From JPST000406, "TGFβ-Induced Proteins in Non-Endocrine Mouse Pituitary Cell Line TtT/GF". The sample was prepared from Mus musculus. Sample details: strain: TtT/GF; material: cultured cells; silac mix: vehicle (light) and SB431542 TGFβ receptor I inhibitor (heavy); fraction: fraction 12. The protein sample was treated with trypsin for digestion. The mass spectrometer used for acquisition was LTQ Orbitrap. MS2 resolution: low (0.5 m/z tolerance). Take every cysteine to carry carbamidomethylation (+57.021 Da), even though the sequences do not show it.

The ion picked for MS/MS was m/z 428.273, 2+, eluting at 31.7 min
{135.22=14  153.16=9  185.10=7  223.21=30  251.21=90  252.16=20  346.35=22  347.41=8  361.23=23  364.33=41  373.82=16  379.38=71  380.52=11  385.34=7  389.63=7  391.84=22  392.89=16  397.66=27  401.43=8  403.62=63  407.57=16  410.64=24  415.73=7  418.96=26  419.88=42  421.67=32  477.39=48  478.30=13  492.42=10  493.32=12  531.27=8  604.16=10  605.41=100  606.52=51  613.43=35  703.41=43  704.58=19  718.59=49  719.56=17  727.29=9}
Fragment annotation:
y1-H2O: 135.22
y1: 153.16
a2: 223.21
b2: 251.21
b3-H2O: 346.35
y3-H2O: 361.23
b3: 364.33
y3: 379.38
y3 iso1: 380.52
b4: 477.39
b4 iso1: 478.30
y4: 492.42
y5: 605.41
y5 iso1: 606.52
b6: 703.41
b6 iso1: 704.58
y6: 718.59
y6 iso1: 719.56
Leading candidate: HLILPEK[Label:13C(6)] (prob. 0.99)
Chemical formula: C34[13C]6H68N10O10
Theoretical neutral mass: 854.5321 Da
Bond coverage: 5 of 6
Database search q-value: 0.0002
Organism: Mus musculus
Measured neutral mass: 854.531 Da
Stretches of unproven order: P5-E6